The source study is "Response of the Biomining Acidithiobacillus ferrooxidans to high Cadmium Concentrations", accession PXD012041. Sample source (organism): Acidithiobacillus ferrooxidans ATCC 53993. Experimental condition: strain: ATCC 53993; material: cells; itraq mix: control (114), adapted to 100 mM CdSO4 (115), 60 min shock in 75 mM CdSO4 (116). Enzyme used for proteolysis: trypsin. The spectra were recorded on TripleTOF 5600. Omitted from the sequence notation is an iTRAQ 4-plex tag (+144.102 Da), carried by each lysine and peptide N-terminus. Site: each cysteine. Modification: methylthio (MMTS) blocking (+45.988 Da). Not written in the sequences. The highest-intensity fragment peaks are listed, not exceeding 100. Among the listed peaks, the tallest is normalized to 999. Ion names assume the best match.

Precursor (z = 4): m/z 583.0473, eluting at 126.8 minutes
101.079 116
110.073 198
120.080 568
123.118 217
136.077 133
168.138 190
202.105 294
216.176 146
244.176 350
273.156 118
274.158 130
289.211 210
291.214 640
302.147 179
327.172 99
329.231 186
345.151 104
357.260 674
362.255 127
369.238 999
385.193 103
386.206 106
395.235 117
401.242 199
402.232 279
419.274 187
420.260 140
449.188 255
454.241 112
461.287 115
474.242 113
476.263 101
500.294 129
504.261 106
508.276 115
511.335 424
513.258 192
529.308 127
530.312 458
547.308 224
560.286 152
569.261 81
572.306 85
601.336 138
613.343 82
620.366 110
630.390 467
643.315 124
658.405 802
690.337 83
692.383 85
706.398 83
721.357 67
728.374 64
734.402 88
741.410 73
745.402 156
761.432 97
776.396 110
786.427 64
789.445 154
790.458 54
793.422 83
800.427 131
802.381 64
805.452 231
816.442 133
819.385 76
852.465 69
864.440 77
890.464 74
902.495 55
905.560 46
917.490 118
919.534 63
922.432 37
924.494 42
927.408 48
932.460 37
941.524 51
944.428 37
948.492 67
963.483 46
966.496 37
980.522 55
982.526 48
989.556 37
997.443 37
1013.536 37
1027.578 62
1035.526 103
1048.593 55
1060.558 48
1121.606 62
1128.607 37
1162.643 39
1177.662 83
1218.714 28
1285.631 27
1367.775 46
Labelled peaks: imm F = 120.08, b1 = 244.18, y1 = 291.21, PGF internal = 302.15, b2 = 357.26, y2 = 419.27, b4 = 511.34, y3-NH3 = 530.31, b5 = 658.41, b6 = 789.45, y7-H2O = 963.48
Likeliest peptide: VIPGFMIQGGGFTADM[+15.9949]QQK (confidence 70%); else VIPGFM[+15.9949]IQGGGFTADMQQK (confidence 20%)
The fragments leave the site open.